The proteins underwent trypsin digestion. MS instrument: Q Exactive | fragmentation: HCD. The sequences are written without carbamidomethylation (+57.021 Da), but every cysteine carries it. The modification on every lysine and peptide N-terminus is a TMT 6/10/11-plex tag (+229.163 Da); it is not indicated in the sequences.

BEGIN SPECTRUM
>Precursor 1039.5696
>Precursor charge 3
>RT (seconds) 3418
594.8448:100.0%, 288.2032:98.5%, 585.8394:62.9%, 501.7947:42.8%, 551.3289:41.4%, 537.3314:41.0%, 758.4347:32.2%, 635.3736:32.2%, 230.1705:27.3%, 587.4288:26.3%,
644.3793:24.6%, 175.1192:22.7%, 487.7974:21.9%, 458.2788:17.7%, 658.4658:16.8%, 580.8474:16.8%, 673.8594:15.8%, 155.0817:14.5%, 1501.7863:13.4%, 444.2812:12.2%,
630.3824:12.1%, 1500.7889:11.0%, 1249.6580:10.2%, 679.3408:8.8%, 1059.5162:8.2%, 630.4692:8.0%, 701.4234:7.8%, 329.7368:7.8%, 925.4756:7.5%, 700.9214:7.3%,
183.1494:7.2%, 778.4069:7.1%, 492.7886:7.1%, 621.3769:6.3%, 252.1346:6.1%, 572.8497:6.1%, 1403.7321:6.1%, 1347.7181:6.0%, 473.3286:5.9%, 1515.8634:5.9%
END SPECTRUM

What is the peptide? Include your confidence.
KAPCSVSVLDTPGPPINFVFEDIR 99%

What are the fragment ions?
internal PG	155.0817
y1	175.1192
intact tag	230.1705
internal PGP	252.1346
y2	288.2032
b2²⁺	329.7368
b4²⁺	458.2788
b5-H2O²⁺	492.7886
b5²⁺	501.7947
b6²⁺	551.3289
b7-H2O²⁺	585.8394
b1	587.4288
b7²⁺	594.8448
a2	630.4692
b8-H2O²⁺	635.3736
b8²⁺	644.3793
b2	658.4658
y11²⁺	673.8594
y5	679.3408
b9²⁺	700.9214
b9²⁺+i	701.4234
b10²⁺	758.4347
y6	778.4069
y7	925.4756
y10	1249.6580
y12	1403.7321
y13	1500.7889
y13+i	1501.7863
b10	1515.8634

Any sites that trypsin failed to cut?
Yes, 1; the enzyme did not cut after K1.

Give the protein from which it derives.
Titin (Ttn, A2ASS6), residues 16580 to 16603.